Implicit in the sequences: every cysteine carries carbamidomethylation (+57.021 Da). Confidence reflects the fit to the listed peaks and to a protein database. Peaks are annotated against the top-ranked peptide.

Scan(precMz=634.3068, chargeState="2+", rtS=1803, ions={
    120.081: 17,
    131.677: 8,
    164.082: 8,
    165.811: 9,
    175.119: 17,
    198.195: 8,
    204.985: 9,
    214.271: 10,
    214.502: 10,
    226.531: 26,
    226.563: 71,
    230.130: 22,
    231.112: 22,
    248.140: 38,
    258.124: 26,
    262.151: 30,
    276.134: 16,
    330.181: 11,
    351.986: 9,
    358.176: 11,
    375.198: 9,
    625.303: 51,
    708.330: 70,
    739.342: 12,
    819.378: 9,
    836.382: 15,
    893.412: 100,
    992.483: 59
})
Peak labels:
893.412 y8
708.330 y6
992.483 y9
625.303 precursor-H2O++
248.140 a2
262.151 y2
258.124 b2-H2O
175.119 y1
120.081 imm. F
276.134 b2
836.382 y7
358.176 b3-NH3
375.198 b3
Shortlist:
#1 QFVGQGPYESR, probability 0.99
PTMs: none
Calculated mass: 1266.5993 Da
Precursor error: -0.2 ppm
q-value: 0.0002
Source protein: Vacuolar proton pump subunit B (FOMPIDRAFT_1021534, S8EQK6)
Residues whose order the peaks leave open: Q1-F2, G6-E9

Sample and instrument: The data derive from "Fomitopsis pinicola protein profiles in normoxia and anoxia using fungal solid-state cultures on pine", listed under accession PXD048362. The sample analysed here came from Fomitopsis pinicola. The sample was digested using trypsin. Data were collected on Orbitrap Exploris 480.